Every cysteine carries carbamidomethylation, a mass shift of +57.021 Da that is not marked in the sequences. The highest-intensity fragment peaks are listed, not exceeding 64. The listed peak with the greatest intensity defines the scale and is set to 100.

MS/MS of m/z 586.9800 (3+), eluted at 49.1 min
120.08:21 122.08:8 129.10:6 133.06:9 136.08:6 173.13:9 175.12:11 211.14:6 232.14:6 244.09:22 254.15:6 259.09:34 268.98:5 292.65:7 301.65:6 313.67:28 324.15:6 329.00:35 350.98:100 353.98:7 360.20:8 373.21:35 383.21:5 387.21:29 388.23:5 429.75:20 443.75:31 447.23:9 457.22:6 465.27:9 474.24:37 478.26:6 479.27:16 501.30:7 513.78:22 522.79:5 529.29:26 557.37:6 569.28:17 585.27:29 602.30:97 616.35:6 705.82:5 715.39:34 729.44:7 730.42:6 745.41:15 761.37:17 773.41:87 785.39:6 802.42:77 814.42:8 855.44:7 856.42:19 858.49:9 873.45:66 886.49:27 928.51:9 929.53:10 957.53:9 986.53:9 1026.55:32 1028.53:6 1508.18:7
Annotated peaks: y1 +R = 175.12, y2 +G = 232.14, y3 +Q = 360.20, y4 +N = 474.24, y5 +Q = 602.30, y5++ = 301.65, y6 +I = 715.39, y7 +S = 802.42, y8 +A = 873.45, y9 +L = 986.53, b4 = 529.29, b5++ +P = 313.67, b6 +F = 773.41, b6++ = 387.21, b7 +L = 886.49, b7++ = 443.75, b8 +A = 957.53, b8++ = 479.27, b9++ +S = 522.79, y4-NH3 = 457.22, y5-NH3 = 585.27, y7-NH3 = 785.39, y8-H2O = 855.44, y8-NH3 = 856.42, b9-H2O = 1026.55, b9-H2O++ = 513.78, a4 = 501.30, a6 = 745.41, a7 = 858.49, a8 = 929.53, Imm-F = 120.08
Peptide candidates:
1. PRQFPFLASIQNQGR | probable, 90%
Molecular formula: C79H123N25O21
Theoretical neutral mass: 1757.9325 Da
Error: -8.2 ppm
Explained intensity: 64%
Source protein: Azurocidin (AZU1, P20160)
Location: 35-49
Organism: Homo sapiens

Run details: The sample was sourced from Homo sapiens. The protease here was trypsin. Ion dissociation was performed by HCD.